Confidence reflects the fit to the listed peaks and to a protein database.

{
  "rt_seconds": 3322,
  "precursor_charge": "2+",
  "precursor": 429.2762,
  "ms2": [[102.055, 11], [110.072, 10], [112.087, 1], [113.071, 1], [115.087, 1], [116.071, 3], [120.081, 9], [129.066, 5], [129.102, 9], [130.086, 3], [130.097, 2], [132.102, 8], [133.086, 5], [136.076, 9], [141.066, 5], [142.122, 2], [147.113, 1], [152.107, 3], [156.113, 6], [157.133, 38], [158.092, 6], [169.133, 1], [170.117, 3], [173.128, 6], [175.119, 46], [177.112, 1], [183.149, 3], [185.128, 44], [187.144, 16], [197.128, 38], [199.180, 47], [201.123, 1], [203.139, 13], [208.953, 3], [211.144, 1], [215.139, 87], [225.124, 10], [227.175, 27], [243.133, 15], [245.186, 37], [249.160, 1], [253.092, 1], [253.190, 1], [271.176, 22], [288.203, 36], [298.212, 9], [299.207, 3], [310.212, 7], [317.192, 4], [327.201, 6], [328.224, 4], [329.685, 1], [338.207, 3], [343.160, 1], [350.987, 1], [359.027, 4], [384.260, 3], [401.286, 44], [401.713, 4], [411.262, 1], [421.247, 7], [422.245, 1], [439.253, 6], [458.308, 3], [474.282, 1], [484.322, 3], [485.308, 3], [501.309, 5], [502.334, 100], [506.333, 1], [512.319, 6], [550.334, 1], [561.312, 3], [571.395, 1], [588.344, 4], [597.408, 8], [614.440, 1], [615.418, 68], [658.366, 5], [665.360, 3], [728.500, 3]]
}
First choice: ELLTIIR (prob. 98%)
PTMs: none
Chemical formula: C39H72N10O11
Calculated mass: 856.5382 Da
Error: -0.4 ppm
Bonds covered: 6 of 6
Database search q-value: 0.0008
Fragment annotation: 175.119 [y1]; 288.203 [y2]; 401.286 [y3]; 502.334 [y4]; 615.418 [y5]; 728.500 [y6]; 243.133 [b2]; 158.092 [y1-NH3]; 271.176 [y2-NH3]; 384.260 [y3-NH3]; 484.322 [y4-H2O]; 485.308 [y4-NH3]; 597.408 [y5-H2O]; 299.207 [y5-H2O(2+)]; 225.124 [b2-H2O]; 338.207 [b3-H2O]; 439.253 [b4-H2O]; 102.055 [a1]; 215.139 [a2]; 328.224 [a3]; 199.180 [int(LL-CO)]; 227.175 [int(LL)]; 112.087 [Imm-R-NH3]

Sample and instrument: Material from Drosophila melanogaster was analysed. Proteins were subjected to digestion with trypsin. Instrument and fragmentation method: Q Exactive, HCD.